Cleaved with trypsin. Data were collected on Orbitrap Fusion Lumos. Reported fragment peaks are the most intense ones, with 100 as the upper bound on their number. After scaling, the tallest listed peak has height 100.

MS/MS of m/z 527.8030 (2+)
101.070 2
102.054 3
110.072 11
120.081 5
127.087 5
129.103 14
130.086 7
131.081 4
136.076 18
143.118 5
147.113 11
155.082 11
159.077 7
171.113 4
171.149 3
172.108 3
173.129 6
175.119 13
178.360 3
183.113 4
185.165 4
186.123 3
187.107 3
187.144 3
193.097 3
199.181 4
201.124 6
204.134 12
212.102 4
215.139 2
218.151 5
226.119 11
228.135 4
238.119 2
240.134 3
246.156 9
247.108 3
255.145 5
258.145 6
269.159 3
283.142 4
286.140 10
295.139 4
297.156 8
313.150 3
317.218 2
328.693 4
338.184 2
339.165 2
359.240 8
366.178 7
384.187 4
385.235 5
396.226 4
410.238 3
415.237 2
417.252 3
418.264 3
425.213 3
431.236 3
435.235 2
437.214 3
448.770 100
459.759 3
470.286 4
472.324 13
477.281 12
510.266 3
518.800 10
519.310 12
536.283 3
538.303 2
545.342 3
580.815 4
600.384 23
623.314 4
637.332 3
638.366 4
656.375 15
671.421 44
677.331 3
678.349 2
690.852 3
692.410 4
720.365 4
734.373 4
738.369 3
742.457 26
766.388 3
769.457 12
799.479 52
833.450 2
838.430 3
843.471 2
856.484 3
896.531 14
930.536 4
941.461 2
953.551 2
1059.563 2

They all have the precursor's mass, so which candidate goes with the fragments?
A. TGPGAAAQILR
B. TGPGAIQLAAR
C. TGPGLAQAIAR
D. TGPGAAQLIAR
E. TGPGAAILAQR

Choice D, TGPGAAQLIAR. Totals of matched b and y ions: 12 for A, 12 for B, 11 for C, 15 for D and 12 for E.

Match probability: 0.99
Fragment ions:
448.770  y(9) 2+
799.479  y(8)
671.421  y(6)
742.457  y(7)
600.384  y(5)
896.531  y(9)
175.119  y(1)
472.324  y(4)
477.281  y(10) 2+
155.082  internal GP
226.119  internal PGA
518.800  precursor-H2O 2+
246.156  y(2)
359.240  y(3)
297.156  internal PGAA
366.178  b(5)-H2O
159.077  b(2)
127.087  internal GP-CO
384.187  b(5)
228.135  a(3)
212.102  internal GPG
131.081  a(2)
295.139  b(4)-H2O
283.142  internal GPGA
437.214  b(6)-H2O
425.213  internal PGAAQ
313.150  b(4)
101.070  immonium Q
953.551  y(10)
538.303  internal PGAAQL
238.119  b(3)-H2O